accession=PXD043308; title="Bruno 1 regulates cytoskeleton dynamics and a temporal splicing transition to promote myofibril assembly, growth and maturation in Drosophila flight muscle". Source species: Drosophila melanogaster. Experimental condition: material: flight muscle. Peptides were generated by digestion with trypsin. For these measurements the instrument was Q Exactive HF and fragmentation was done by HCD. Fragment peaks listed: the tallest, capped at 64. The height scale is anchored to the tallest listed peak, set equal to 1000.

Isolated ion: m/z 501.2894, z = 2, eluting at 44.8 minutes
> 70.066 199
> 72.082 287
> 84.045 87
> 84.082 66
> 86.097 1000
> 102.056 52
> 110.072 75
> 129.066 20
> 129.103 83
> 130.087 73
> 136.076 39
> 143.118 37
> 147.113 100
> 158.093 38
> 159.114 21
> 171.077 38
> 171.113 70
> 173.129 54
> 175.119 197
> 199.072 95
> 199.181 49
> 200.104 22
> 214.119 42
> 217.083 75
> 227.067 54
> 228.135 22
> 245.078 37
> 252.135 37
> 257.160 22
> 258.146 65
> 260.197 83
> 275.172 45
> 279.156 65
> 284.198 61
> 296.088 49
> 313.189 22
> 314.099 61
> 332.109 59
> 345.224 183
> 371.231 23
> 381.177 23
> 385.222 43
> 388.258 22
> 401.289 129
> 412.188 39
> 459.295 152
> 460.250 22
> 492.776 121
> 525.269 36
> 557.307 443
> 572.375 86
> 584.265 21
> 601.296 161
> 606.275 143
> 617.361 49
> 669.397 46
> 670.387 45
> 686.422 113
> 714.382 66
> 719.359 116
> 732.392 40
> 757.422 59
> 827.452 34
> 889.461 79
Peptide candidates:
* ESVNLAQIK (0.90)
PTMs: none
Precursor neutral mass: 1000.564 Da
Residues the ladder does not order: E1-S2
Identified fragments: immonium V 72.082 | immonium E-H2O 84.045 | immonium K-NH3 84.082 | immonium L/I 86.097 | a1 102.056 | y1-H2O 129.103 | y1-NH3 130.087 | y1 147.113 | b2-H2O 199.072 | internal AQ 200.104 | internal VN 214.119 | b2 217.083 | internal NL 228.135 | y2 260.197 | internal LAQ 313.189 | y3-NH3 371.231 | y3 388.258 | b4-H2O 412.188 | y4 459.295 | precursor-NH3++ 492.776 | b5-H2O 525.269 | y5 572.375 | y6-NH3 669.397 | y6 686.422
Looks chimeric with: RLDTDLLR (2+, m/z 501.29): y1 175.119 | b3 385.222 | y3 401.289 | b5 601.296 | y5 617.361 | b6 714.382 | y6 732.392